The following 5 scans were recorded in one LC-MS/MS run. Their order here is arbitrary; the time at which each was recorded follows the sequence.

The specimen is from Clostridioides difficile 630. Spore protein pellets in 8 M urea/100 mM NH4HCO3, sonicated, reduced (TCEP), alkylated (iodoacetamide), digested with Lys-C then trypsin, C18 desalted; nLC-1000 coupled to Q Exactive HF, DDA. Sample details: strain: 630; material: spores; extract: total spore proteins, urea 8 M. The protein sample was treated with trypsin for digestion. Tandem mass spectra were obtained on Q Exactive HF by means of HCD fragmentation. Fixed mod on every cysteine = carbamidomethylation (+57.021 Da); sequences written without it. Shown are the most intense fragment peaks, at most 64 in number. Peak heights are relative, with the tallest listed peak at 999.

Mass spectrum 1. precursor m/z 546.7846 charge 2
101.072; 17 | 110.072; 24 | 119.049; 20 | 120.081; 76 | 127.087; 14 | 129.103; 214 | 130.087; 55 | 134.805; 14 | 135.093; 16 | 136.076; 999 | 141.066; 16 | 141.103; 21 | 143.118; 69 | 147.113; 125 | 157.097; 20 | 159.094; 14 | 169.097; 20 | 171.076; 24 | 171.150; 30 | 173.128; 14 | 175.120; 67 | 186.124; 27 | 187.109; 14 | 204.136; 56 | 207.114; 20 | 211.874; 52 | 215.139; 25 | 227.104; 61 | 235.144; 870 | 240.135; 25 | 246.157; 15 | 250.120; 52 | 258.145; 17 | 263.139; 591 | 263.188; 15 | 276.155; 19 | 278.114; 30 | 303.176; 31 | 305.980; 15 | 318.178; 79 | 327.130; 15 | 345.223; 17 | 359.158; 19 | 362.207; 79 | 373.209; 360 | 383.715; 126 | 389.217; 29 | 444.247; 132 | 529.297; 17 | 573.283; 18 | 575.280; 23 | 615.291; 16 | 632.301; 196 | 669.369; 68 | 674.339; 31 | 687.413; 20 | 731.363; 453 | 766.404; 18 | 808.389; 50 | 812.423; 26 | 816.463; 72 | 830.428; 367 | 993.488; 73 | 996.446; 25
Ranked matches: {"VYVGTEAPEK": "near certain"}
What each peak is:
101.072; 17 n/a | 110.072; 24 n/a | 119.049; 20 n/a | 120.081; 76 n/a | 127.087; 14 n/a | 129.103; 214 y1-H2O | 130.087; 55 y1-NH3 | 134.805; 14 n/a | 135.093; 16 n/a | 136.076; 999 Y immonium | 141.066; 16 n/a | 141.103; 21 AP-CO internal | 143.118; 69 n/a | 147.113; 125 y1 | 157.097; 20 VG internal | 159.094; 14 n/a | 169.097; 20 AP internal | 171.076; 24 n/a | 171.150; 30 n/a | 173.128; 14 n/a | 175.120; 67 n/a | 186.124; 27 n/a | 187.109; 14 n/a | 204.136; 56 n/a | 207.114; 20 n/a | 211.874; 52 n/a | 215.139; 25 n/a | 227.104; 61 PE internal | 235.144; 870 a2 | 240.135; 25 n/a | 246.157; 15 n/a | 250.120; 52 n/a | 258.145; 17 y2-H2O | 263.139; 591 b2 | 263.188; 15 n/a | 276.155; 19 y2 | 278.114; 30 n/a | 303.176; 31 n/a | 305.980; 15 n/a | 318.178; 79 n/a | 327.130; 15 n/a | 345.223; 17 n/a | 359.158; 19 GTEA internal | 362.207; 79 b3 | 373.209; 360 y3 | 383.715; 126 n/a | 389.217; 29 n/a | 444.247; 132 y4 | 529.297; 17 n/a | 573.283; 18 y5 | 575.280; 23 n/a | 615.291; 16 n/a | 632.301; 196 n/a | 669.369; 68 n/a | 674.339; 31 y6 | 687.413; 20 n/a | 731.363; 453 y7 | 766.404; 18 n/a | 808.389; 50 n/a | 812.423; 26 y8-H2O | 816.463; 72 n/a | 830.428; 367 y8 | 993.488; 73 y9 | 996.446; 25 n/a
RT: 27.6 min

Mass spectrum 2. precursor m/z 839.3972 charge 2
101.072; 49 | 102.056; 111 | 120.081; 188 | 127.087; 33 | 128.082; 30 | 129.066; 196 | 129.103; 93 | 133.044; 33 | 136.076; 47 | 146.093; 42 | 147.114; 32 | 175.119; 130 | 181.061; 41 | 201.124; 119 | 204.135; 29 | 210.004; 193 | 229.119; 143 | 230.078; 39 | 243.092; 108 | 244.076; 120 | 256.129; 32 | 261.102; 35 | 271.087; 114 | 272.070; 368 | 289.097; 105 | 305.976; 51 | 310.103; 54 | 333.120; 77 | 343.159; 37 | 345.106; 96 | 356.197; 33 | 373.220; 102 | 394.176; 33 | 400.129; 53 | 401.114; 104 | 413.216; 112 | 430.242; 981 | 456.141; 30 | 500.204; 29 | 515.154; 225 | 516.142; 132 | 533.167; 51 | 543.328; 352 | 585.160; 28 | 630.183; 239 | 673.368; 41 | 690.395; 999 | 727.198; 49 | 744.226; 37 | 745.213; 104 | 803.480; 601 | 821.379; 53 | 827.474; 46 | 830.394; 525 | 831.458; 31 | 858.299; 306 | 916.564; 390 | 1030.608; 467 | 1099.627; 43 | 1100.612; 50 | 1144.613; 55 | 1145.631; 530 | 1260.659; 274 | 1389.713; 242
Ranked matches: {"QCEDN[Deamidated]NIIFIGPTR": "near certain"}
What each peak is:
101.072; 49 a1 | 102.056; 111 E immonium | 120.081; 188 F immonium | 127.087; 33 n/a | 128.082; 30 n/a | 129.066; 196 n/a | 129.103; 93 n/a | 133.044; 33 C(cam) immonium | 136.076; 47 n/a | 146.093; 42 n/a | 147.114; 32 n/a | 175.119; 130 y1 | 181.061; 41 n/a | 201.124; 119 n/a | 204.135; 29 n/a | 210.004; 193 n/a | 229.119; 143 n/a | 230.078; 39 N[Deamidated]N internal | 243.092; 108 n/a | 244.076; 120 n/a | 256.129; 32 GPT internal | 261.102; 35 a2 | 271.087; 114 b2-H2O | 272.070; 368 b2-NH3 | 289.097; 105 b2 | 305.976; 51 n/a | 310.103; 54 n/a | 333.120; 77 n/a | 343.159; 37 N[Deamidated]NI internal | 345.106; 96 DN[Deamidated]N internal | 356.197; 33 y3-NH3 | 373.220; 102 y3 | 394.176; 33 n/a | 400.129; 53 b3-H2O | 401.114; 104 b3-NH3 | 413.216; 112 y4-NH3 | 430.242; 981 y4 | 456.141; 30 n/a | 500.204; 29 n/a | 515.154; 225 b4-H2O | 516.142; 132 b4-NH3 | 533.167; 51 b4 | 543.328; 352 y5 | 585.160; 28 n/a | 630.183; 239 b5-H2O | 673.368; 41 y6-NH3 | 690.395; 999 y6 | 727.198; 49 n/a | 744.226; 37 b6-H2O | 745.213; 104 b6-NH3 | 803.480; 601 y7 | 821.379; 53 n/a | 827.474; 46 n/a | 830.394; 525 p-H2O^2 | 831.458; 31 n/a | 858.299; 306 b7-NH3 | 916.564; 390 y8 | 1030.608; 467 y9 | 1099.627; 43 n/a | 1100.612; 50 n/a | 1144.613; 55 n/a | 1145.631; 530 y10 | 1260.659; 274 y11 | 1389.713; 242 y12
RT: 69.6 min

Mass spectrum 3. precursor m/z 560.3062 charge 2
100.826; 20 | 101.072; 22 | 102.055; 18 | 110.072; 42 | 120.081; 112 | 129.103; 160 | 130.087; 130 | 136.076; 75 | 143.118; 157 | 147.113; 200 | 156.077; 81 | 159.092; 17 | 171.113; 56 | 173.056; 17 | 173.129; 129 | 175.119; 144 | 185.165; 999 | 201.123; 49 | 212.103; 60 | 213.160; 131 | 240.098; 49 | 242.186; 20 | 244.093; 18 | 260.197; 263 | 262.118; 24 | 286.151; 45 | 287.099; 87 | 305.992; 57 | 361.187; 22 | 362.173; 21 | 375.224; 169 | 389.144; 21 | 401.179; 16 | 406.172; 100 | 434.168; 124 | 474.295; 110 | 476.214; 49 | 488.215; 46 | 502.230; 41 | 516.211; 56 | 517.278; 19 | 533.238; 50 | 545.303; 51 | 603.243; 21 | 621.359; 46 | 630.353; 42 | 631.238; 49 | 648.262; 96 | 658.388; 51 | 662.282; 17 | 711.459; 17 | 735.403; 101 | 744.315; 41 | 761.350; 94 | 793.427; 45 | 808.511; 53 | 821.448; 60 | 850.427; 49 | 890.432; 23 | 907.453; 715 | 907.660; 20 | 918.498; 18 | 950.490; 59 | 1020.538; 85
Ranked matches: {"VIGN[Deamidated]NFVDIK": "very likely"}
What each peak is:
100.826; 20 n/a | 101.072; 22 n/a | 102.055; 18 n/a | 110.072; 42 n/a | 120.081; 112 F immonium | 129.103; 160 y1-H2O | 130.087; 130 y1-NH3 | 136.076; 75 n/a | 143.118; 157 IG-CO internal | 147.113; 200 y1 | 156.077; 81 n/a | 159.092; 17 n/a | 171.113; 56 IG internal | 173.056; 17 GN[Deamidated] internal | 173.129; 129 n/a | 175.119; 144 n/a | 185.165; 999 a2 | 201.123; 49 n/a | 212.103; 60 n/a | 213.160; 131 b2 | 240.098; 49 n/a | 242.186; 20 a3 | 244.093; 18 n/a | 260.197; 263 y2 | 262.118; 24 NF internal | 286.151; 45 n/a | 287.099; 87 GN[Deamidated]N internal | 305.992; 57 n/a | 361.187; 22 NFV internal | 362.173; 21 FVD internal | 375.224; 169 y3 | 389.144; 21 n/a | 401.179; 16 n/a | 406.172; 100 n/a | 434.168; 124 GN[Deamidated]NF internal | 474.295; 110 y4 | 476.214; 49 N[Deamidated]NFV internal | 488.215; 46 n/a | 502.230; 41 n/a | 516.211; 56 n/a | 517.278; 19 n/a | 533.238; 50 n/a | 545.303; 51 n/a | 603.243; 21 n/a | 621.359; 46 y5 | 630.353; 42 n/a | 631.238; 49 n/a | 648.262; 96 n/a | 658.388; 51 n/a | 662.282; 17 n/a | 711.459; 17 n/a | 735.403; 101 y6 | 744.315; 41 n/a | 761.350; 94 n/a | 793.427; 45 n/a | 808.511; 53 n/a | 821.448; 60 n/a | 850.427; 49 y7 | 890.432; 23 y8-NH3 | 907.453; 715 y8 | 907.660; 20 n/a | 918.498; 18 n/a | 950.490; 59 n/a | 1020.538; 85 y9
RT: 63.0 min

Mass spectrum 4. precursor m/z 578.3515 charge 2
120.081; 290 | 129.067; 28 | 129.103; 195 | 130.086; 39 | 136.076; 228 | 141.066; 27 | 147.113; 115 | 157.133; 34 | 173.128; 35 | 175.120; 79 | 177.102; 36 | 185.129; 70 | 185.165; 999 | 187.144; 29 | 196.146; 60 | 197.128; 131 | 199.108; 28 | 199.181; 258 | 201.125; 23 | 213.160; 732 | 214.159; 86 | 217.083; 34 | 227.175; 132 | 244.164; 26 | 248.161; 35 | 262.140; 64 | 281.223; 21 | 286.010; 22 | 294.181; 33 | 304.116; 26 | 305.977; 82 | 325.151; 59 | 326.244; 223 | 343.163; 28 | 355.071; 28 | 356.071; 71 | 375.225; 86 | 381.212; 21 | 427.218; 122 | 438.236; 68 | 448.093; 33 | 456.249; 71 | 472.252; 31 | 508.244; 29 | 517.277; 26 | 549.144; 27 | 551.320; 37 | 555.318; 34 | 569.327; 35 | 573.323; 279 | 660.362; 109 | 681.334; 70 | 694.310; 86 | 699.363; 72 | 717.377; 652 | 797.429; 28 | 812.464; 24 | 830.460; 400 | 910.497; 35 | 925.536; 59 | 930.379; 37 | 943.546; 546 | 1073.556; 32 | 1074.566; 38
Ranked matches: {"VILLGSPTIN[Deamidated]K": "near certain"}
What each peak is:
120.081; 290 n/a | 129.067; 28 n/a | 129.103; 195 y1-H2O | 130.086; 39 y1-NH3 | 136.076; 228 n/a | 141.066; 27 n/a | 147.113; 115 y1 | 157.133; 34 n/a | 173.128; 35 n/a | 175.120; 79 n/a | 177.102; 36 n/a | 185.129; 70 n/a | 185.165; 999 a2 | 187.144; 29 n/a | 196.146; 60 n/a | 197.128; 131 n/a | 199.108; 28 PT internal | 199.181; 258 IL-CO internal | 201.125; 23 n/a | 213.160; 732 b2 | 214.159; 86 n/a | 217.083; 34 n/a | 227.175; 132 IL internal | 244.164; 26 n/a | 248.161; 35 n/a | 262.140; 64 y2 | 281.223; 21 n/a | 286.010; 22 n/a | 294.181; 33 n/a | 304.116; 26 n/a | 305.977; 82 n/a | 325.151; 59 n/a | 326.244; 223 b3 | 343.163; 28 GSPT internal | 355.071; 28 n/a | 356.071; 71 n/a | 375.225; 86 y3 | 381.212; 21 n/a | 427.218; 122 PTIN[Deamidated] internal | 438.236; 68 n/a | 448.093; 33 n/a | 456.249; 71 n/a | 472.252; 31 n/a | 508.244; 29 n/a | 517.277; 26 n/a | 549.144; 27 n/a | 551.320; 37 n/a | 555.318; 34 y5-H2O | 569.327; 35 n/a | 573.323; 279 y5 | 660.362; 109 y6 | 681.334; 70 n/a | 694.310; 86 n/a | 699.363; 72 y7-H2O | 717.377; 652 y7 | 797.429; 28 n/a | 812.464; 24 n/a | 830.460; 400 y8 | 910.497; 35 n/a | 925.536; 59 y9-H2O | 930.379; 37 n/a | 943.546; 546 y9 | 1073.556; 32 n/a | 1074.566; 38 n/a
RT: 65.8 min

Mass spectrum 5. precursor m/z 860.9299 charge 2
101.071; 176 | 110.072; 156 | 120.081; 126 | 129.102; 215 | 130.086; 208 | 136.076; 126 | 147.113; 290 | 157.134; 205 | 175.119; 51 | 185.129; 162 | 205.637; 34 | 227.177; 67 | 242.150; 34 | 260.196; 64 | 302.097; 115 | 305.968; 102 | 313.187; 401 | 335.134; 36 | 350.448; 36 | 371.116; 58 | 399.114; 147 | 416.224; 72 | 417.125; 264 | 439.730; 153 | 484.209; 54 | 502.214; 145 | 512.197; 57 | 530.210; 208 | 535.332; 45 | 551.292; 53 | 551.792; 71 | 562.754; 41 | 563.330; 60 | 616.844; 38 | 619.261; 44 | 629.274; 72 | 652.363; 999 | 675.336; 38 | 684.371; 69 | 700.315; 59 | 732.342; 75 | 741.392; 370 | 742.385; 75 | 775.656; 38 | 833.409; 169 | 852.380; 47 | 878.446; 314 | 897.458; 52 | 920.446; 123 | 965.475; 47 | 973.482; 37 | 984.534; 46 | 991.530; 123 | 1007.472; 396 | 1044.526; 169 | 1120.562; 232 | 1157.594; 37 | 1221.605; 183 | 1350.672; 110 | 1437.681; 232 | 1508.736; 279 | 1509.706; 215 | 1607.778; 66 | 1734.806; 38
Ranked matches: {"IVASETISSGTGTTGPSR": "very likely"}
What each peak is:
101.071; 176 n/a | 110.072; 156 n/a | 120.081; 126 n/a | 129.102; 215 n/a | 130.086; 208 n/a | 136.076; 126 n/a | 147.113; 290 n/a | 157.134; 205 n/a | 175.119; 51 y1 | 185.129; 162 n/a | 205.637; 34 n/a | 227.177; 67 n/a | 242.150; 34 n/a | 260.196; 64 n/a | 302.097; 115 n/a | 305.968; 102 n/a | 313.187; 401 n/a | 335.134; 36 n/a | 350.448; 36 n/a | 371.116; 58 n/a | 399.114; 147 n/a | 416.224; 72 y4 | 417.125; 264 n/a | 439.730; 153 n/a | 484.209; 54 n/a | 502.214; 145 n/a | 512.197; 57 n/a | 530.210; 208 n/a | 535.332; 45 n/a | 551.292; 53 n/a | 551.792; 71 n/a | 562.754; 41 n/a | 563.330; 60 n/a | 616.844; 38 n/a | 619.261; 44 n/a | 629.274; 72 n/a | 652.363; 999 n/a | 675.336; 38 y7 | 684.371; 69 n/a | 700.315; 59 n/a | 732.342; 75 n/a | 741.392; 370 n/a | 742.385; 75 n/a | 775.656; 38 n/a | 833.409; 169 y9 | 852.380; 47 n/a | 878.446; 314 n/a | 897.458; 52 n/a | 920.446; 123 y10 | 965.475; 47 n/a | 973.482; 37 n/a | 984.534; 46 n/a | 991.530; 123 n/a | 1007.472; 396 y11 | 1044.526; 169 n/a | 1120.562; 232 y12 | 1157.594; 37 n/a | 1221.605; 183 y13 | 1350.672; 110 y14 | 1437.681; 232 y15 | 1508.736; 279 y16 | 1509.706; 215 n/a | 1607.778; 66 y17 | 1734.806; 38 n/a
RT: 55.8 min